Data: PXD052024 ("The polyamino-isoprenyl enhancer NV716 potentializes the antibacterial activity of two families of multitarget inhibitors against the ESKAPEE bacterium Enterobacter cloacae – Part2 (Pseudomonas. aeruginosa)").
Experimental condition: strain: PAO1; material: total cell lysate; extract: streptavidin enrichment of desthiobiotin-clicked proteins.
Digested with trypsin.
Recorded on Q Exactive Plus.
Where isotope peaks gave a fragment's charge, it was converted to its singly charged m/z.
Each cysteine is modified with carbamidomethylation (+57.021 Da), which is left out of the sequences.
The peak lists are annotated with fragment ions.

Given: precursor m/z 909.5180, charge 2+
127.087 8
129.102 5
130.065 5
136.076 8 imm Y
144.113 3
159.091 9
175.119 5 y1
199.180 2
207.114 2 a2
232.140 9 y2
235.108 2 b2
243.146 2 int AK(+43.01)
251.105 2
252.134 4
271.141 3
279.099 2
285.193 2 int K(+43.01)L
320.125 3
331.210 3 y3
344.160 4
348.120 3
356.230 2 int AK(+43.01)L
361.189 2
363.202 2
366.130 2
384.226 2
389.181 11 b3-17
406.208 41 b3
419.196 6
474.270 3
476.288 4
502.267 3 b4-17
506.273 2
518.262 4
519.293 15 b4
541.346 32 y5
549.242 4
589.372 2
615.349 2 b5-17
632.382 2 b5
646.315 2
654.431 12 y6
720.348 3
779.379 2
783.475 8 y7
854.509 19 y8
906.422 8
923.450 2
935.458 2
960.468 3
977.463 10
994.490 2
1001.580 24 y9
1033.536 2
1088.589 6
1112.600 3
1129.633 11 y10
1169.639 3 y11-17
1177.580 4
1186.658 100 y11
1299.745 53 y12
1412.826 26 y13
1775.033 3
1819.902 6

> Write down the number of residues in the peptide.
It contains 16 residues.

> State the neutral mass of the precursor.
Subtract 1.00728 from the m/z and multiply the result by 2: 1817.021 Da.

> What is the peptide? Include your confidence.
YAK(+43.01)LIGQFAELPIVGR
Assignment confidence: 0.90

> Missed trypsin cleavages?
None present.